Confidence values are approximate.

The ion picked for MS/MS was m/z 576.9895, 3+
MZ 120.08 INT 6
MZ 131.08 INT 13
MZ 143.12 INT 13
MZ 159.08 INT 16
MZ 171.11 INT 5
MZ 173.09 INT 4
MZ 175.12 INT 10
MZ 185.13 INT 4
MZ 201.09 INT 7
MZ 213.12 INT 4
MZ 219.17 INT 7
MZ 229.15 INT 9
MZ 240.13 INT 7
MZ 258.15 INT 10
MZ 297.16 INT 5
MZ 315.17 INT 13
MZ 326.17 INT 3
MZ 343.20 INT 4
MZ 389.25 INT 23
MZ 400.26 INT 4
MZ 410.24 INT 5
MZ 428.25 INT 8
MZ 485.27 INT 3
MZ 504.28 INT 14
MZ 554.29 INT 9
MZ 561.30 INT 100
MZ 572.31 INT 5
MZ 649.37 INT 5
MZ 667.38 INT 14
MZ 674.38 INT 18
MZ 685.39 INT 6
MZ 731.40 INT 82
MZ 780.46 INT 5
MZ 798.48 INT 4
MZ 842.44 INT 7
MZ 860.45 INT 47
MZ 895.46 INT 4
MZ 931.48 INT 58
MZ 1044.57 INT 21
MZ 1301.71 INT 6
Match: SAVGIGSLLAEGIGDTLR (very strong, 99%)
Molecular formula: C74H129N21O26 | Precursor error: +2.8 ppm | Backbone bonds with an ion: 15 of 17 | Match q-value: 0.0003 | Measured neutral mass: 1727.947 Da
Labelled peaks: 131.08 (a2), 143.12 (internal AV-CO), 159.08 (b2), 171.11 (internal AV), 173.09 (internal AE-CO), 175.12 (y1), 185.13 (internal LA), 201.09 (internal AE), 240.13 (b3-H2O), 258.15 (b3), 297.16 (b4-H2O), 315.17 (b4), 389.25 (y3), 400.26 (a5), 410.24 (b5-H2O), 428.25 (b5), 485.27 (b6), 504.28 (y4), 554.29 (b7-H2O), 561.30 (y5), 572.31 (b7), 667.38 (b8-H2O), 674.38 (y6), 685.39 (b8), 731.40 (y7), 780.46 (b9-H2O), 798.48 (b9), 842.44 (y8-H2O), 860.45 (y8), 931.48 (y9), 1044.57 (y10), 1301.71 (y13)

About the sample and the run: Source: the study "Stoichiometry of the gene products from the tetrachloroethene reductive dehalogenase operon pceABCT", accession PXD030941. The protease used was trypsin. Instrument = Orbitrap Exploris 480.